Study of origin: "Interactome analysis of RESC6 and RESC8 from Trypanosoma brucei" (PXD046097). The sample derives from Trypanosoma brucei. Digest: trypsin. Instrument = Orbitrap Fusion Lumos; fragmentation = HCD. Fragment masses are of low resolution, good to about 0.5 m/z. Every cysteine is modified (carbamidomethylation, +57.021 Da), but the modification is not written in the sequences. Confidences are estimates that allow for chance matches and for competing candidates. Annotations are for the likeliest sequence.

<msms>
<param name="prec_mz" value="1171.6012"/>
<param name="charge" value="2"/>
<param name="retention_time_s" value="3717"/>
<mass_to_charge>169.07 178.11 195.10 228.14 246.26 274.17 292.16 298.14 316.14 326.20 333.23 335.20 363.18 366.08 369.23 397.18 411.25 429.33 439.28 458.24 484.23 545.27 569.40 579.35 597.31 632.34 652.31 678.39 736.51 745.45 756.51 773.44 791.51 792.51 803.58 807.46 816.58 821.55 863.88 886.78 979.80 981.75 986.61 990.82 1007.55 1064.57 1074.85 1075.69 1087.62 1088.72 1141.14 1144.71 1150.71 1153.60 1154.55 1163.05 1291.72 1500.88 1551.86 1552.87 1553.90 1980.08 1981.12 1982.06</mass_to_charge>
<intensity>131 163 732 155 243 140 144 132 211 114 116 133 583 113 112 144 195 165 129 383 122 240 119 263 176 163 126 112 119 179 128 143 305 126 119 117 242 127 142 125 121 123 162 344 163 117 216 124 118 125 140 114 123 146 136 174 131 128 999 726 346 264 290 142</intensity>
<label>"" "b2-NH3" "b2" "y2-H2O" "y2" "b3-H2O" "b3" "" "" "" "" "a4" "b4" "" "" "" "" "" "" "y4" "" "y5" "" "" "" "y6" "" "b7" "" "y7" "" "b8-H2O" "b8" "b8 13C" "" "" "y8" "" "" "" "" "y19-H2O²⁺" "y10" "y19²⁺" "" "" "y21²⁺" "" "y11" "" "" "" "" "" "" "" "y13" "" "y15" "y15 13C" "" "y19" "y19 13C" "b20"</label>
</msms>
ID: GHPAPMSLPYGFTGIALSSPDVK
Estimated confidence: 0.99
Other candidates: -
Modifications: none
Chemical formula: C107H164N26O31S
Monoisotopic mass: 2341.1777 Da
Precursor mass error: +4.4 ppm
Intensity explained: 60%
Source protein: Retrotransposon hotspot (RHS) protein 1 (Tb927.5.295b, B2ZWB7)
Location: 422-444
Neutral mass: 2341.188 Da
Order not fixed by the main ion series: G1-H2, P5-S7, P9-Y10, G11-F12, G14-I15, V22-K23